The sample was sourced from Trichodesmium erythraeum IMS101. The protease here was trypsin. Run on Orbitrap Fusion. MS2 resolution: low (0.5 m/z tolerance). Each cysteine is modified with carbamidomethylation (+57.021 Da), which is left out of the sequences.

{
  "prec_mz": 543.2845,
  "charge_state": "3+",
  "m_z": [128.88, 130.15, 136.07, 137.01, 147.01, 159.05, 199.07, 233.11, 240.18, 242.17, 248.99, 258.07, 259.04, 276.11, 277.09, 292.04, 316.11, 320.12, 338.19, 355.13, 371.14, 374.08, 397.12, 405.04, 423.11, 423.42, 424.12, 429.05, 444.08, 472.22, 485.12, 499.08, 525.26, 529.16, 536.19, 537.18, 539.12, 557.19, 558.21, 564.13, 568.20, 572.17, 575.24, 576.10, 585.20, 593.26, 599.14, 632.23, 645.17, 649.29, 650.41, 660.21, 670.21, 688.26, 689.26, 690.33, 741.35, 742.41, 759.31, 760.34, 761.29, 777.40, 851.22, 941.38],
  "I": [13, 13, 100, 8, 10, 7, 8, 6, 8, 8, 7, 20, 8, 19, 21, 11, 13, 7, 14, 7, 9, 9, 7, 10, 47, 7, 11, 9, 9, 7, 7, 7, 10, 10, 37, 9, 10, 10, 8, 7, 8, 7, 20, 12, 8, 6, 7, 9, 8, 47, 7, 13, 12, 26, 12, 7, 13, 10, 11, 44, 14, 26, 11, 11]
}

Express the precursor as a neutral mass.
Take the m/z, subtract 1.00728, multiply what remains by 3, and you get 1626.832 Da.

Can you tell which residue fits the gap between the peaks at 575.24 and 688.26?
Delta = 113.02; match: leucine or isoleucine (L/I) (residue mass 113.08).

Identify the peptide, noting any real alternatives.
MKGEELYQLLFEK (99%)

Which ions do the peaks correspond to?
- 147.01: y1
- 276.11: y2
- 423.11: y3
- 536.19: y4
- 649.29: y5
- 777.40: y6
- 159.05: b3++
- 575.24: b5
- 688.26: b6
- 851.22: b7
- 741.35: b12++
- 258.07: y2-H2O
- 759.31: y6-H2O
- 760.34: y6-NH3
- 557.19: b5-H2O
- 670.21: b6-H2O
- 136.07: immonium Y
- 537.18: y4 13C
- 650.41: y5 13C
- 689.26: b6 13C
- 761.29: y6-NH3 13C